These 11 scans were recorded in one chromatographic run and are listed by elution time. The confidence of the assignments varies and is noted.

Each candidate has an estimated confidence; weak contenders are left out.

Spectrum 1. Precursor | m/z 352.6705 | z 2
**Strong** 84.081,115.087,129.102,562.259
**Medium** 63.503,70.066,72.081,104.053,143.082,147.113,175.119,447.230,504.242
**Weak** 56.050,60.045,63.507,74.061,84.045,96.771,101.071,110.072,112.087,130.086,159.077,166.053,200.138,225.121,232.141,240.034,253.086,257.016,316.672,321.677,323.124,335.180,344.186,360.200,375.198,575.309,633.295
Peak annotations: 175.119 -> y(1)+, 232.141 -> y(2)+, 360.200 -> y(4)+, 447.230 -> y(5)+, 562.259 -> y(6)+, 633.295 -> y(7)+, 143.082 -> b(2)+, 115.087 -> a(2)+, 60.045 -> imm S, 112.087 -> imm R-NH3
Putative peptide: AADSGAGR
Confidence: tentative
Alternatives: ADASGAGR, speculative
Observed mass: 703.326 Da

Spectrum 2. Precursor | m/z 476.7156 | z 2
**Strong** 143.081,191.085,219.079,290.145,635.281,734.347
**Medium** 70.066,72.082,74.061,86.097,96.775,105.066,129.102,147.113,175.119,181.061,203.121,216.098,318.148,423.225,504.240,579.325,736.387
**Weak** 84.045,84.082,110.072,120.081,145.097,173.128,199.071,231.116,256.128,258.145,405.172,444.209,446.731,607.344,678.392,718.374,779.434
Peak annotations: 175.119 -> y(1)+, 290.145 -> y(2)+, 405.172 -> y(3)+, 504.240 -> y(4)+, 635.281 -> y(5)+, 734.347 -> y(6)+, 219.079 -> b(2)+, 318.148 -> b(3)+, 191.085 -> a(2)+, 203.121 -> internal MV-CO, 231.116 -> internal MV, 72.082 -> imm V
Putative peptide: SMVMVDDR
Confidence: firm
Calculated mass: 951.4154 Da | Intensity explained: 49% | Bond coverage: 6 of 7 | Observed mass: 951.417 Da

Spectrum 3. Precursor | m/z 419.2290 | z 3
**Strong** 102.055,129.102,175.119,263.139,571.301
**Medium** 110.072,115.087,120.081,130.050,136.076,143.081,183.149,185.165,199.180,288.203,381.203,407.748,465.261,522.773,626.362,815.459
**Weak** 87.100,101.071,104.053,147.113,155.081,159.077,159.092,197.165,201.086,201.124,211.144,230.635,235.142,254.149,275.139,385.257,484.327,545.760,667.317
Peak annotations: -
Putative peptide: none found
Observed mass: 1254.665 Da

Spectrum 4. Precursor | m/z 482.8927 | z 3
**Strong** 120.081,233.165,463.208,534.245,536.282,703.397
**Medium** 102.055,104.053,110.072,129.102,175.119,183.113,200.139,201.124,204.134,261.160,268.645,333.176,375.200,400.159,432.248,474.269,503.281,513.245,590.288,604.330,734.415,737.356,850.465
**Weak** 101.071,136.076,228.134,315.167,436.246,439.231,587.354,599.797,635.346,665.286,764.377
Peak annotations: 175.119 -> y(1)+, 463.208 -> y(4)+, 534.245 -> y(5)+, 665.286 -> y(6)+, 400.159 -> b(3)+, 513.245 -> b(4)+, 764.377 -> b(7)-H2O+, 104.053 -> imm M, 110.072 -> imm H, 120.081 -> imm F
Putative peptide: FHDIPATMAGAC[Carbamidomethyl]R
Confidence: good
Calculated mass: 1445.6544 Da | Intensity explained: 28% | Bond coverage: 6 of 12 | Observed mass: 1445.656 Da

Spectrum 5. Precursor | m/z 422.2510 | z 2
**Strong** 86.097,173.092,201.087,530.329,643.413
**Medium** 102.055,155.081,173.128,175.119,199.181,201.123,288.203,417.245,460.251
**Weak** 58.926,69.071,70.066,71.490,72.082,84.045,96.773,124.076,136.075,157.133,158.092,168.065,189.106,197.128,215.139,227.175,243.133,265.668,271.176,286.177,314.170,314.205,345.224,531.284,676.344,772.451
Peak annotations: 175.119 -> y(1)+, 288.203 -> y(2)+, 417.245 -> y(3)+, 530.329 -> y(4)+, 265.668 -> y(4)++, 643.413 -> y(5)+, 772.451 -> y(6)+, 201.087 -> b(2)+, 314.170 -> b(3)+, 158.092 -> y(1)-NH3+, 271.176 -> y(2)-NH3+, 173.092 -> a(2)+, 286.177 -> a(3)+, 199.181 -> internal II-CO, 215.139 -> internal EI-CO, 227.175 -> internal II, 243.133 -> internal EI, 84.045 -> imm E-H2O, 86.097 -> imm L/I, 102.055 -> imm E
Putative peptide: AEIIELR
Confidence: good
Calculated mass: 842.4862 Da | Intensity explained: 75% | Bond coverage: 6 of 6 | Observed mass: 842.487 Da

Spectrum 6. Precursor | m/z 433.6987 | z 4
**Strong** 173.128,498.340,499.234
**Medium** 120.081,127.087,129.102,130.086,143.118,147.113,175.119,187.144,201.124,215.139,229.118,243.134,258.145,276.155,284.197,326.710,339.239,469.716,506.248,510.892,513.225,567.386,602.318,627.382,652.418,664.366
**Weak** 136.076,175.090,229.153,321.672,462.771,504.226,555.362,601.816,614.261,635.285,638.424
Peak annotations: -
Putative peptide: unassigned
Observed mass: 1730.766 Da

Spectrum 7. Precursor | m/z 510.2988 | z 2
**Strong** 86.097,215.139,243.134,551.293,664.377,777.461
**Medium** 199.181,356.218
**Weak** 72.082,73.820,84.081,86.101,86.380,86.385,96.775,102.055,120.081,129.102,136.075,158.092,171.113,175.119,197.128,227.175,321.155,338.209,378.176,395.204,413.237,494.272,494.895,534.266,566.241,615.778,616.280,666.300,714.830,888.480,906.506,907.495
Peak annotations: 175.119 -> y(1)+, 395.204 -> y(3)+, 494.272 -> y(4)+, 551.293 -> y(5)+, 664.377 -> y(6)+, 777.461 -> y(7)+, 906.506 -> y(8)+, 243.134 -> b(2)+, 356.218 -> b(3)+, 158.092 -> y(1)-NH3+, 321.155 -> y(2)-NH3+, 378.176 -> y(3)-NH3+, 534.266 -> y(5)-NH3+, 338.209 -> b(3)-H2O+, 215.139 -> a(2)+, 171.113 -> internal IG, 199.181 -> internal II-CO, 227.175 -> internal II, 413.237 -> internal EIIG, 72.082 -> imm V, 86.097 -> imm L/I, 102.055 -> imm E, 136.075 -> imm Y
Putative peptide: LEIIGVGYR
Confidence: firm
Calculated mass: 1018.5811 Da | Intensity explained: 92% | Bond coverage: 7 of 8 | Observed mass: 1018.583 Da

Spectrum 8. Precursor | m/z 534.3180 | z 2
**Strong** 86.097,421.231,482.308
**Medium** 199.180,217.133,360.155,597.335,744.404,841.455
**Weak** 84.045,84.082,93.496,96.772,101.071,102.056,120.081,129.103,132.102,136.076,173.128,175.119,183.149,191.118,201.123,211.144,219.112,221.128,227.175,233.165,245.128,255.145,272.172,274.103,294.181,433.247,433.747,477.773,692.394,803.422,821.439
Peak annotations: 175.119 -> y(1)+, 272.172 -> y(2)+, 482.308 -> y(4)+, 597.335 -> y(5)+, 744.404 -> y(6)+, 841.455 -> y(7)+, 421.231 -> y(7)++, 477.773 -> y(8)++, 227.175 -> b(2)+, 255.145 -> y(2)-NH3+, 199.180 -> a(2)+, 183.149 -> internal LP-CO, 211.144 -> internal LP, 217.133 -> internal PF-CO, 245.128 -> internal PF, 360.155 -> internal PFD, 86.097 -> imm L/I, 120.081 -> imm F
Putative peptide: ILPFDPLPR
Confidence: firm
Calculated mass: 1066.6175 Da | Intensity explained: 86% | Bond coverage: 7 of 8 | Observed mass: 1066.621 Da

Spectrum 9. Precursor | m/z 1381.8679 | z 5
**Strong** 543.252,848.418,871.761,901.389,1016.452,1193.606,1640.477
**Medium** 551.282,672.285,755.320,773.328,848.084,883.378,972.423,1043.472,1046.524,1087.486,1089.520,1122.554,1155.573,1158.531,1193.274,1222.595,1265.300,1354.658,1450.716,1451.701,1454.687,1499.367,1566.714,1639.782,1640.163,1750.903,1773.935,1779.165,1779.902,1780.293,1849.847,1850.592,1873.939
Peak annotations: -
Putative peptide: none found
Observed mass: 6904.303 Da

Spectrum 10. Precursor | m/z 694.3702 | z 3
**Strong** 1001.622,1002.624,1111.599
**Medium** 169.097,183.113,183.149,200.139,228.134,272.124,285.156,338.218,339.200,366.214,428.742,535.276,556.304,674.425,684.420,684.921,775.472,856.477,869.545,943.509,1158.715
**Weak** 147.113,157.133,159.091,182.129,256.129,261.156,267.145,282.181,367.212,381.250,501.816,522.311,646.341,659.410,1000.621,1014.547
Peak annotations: -
Putative peptide: none found
Observed mass: 2080.089 Da

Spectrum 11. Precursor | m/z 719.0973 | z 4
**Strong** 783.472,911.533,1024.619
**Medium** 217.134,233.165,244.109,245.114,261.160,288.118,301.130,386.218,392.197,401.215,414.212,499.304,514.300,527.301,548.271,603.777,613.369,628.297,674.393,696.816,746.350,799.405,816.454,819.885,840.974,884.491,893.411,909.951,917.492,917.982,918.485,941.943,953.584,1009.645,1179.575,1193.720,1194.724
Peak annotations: -
Putative peptide: not identified
Observed mass: 2872.360 Da

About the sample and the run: Sample conditions: organism: Synechococcus; treatment: cyanophage infection. The digest was prepared with trypsin. These are HCD spectra acquired on Q Exactive.